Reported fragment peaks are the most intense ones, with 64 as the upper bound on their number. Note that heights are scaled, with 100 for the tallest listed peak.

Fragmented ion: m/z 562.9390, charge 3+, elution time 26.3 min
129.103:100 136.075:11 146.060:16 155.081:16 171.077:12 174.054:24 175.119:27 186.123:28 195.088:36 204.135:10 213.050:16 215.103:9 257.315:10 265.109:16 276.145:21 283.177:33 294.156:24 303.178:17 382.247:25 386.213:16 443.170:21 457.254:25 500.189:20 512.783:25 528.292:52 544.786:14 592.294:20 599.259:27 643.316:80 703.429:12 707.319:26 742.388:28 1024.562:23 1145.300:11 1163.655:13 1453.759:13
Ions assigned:
- y1, 175.12
- y3, 303.18
- y6, 592.29
- y7, 707.32
- y11²⁺, 544.79
- b3, 443.17
- b4, 500.19
- b5, 599.26
- y4-CH4SO, 386.21
- y5-CH4SO, 457.25
- y6-CH4SO, 528.29
- y7-CH4SO, 643.32
- y8-CH4SO, 742.39
- y11-CH4SO, 1024.56
- y11-CH4SO²⁺, 512.78
Sequence: DW[Trp->Kynurenin]HGVPGKVDAAM[Oxidation]AGR
Estimated confidence: weak, 40%

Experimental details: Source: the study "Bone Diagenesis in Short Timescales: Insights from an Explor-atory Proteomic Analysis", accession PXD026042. The sample derives from Rattus rattus. Experimental condition: material: limb bone; extract: acid-insoluble guanidine hydrochloride extract. The protein sample was treated with trypsin for digestion. Spectrometer: Q Exactive HF.